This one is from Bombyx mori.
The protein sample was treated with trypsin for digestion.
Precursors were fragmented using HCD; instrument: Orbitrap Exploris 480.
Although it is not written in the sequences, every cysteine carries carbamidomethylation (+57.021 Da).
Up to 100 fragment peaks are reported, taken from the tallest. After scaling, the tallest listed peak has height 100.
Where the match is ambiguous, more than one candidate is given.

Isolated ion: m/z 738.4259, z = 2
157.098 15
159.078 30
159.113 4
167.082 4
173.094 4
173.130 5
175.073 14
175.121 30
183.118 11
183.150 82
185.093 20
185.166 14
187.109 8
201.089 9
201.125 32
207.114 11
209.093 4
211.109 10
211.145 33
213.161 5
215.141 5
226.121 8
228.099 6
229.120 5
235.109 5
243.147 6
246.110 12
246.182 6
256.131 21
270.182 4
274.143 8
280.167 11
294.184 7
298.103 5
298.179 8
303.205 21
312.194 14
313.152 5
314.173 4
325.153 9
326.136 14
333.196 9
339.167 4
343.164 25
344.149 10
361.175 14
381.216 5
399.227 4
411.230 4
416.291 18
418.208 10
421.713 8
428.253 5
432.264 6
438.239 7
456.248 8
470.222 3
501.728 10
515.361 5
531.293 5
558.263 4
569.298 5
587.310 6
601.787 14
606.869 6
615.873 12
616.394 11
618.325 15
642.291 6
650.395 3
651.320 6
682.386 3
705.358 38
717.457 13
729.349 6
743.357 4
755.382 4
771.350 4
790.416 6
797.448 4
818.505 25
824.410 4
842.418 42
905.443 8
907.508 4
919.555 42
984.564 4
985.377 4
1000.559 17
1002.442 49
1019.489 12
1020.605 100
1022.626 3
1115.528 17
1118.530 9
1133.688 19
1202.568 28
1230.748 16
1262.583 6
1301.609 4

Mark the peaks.
y2 +VK = 246.182, y3 +G = 303.205, y4 +I = 416.291, y5 +V = 515.361, y7 +TT = 717.457, y8 +T = 818.505, y9 +T = 919.555, y10 +T = 1020.605, y11 +I = 1133.688, y12 +P = 1230.748, y12(2+) = 615.873, b2 +SA = 159.078, b3 +S = 246.110, b4 +P = 343.164, b5 +I = 456.248, y12-H2O(2+) = 606.869, b3-H2O = 228.099, b4-H2O = 325.153, b5-H2O = 438.239, a5 = 428.253, internal ASP = 256.131, internal VIG = 270.182, internal SPI-H2O = 280.167, internal PIT-H2O = 294.184, internal SPI = 298.179, internal PIT = 312.194, internal SPIT = 399.227

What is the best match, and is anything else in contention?
1. SASPITTTTTVIGVK (high)

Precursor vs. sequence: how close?
The error is +8.8 ppm, given a calculated m/z of 738.4194.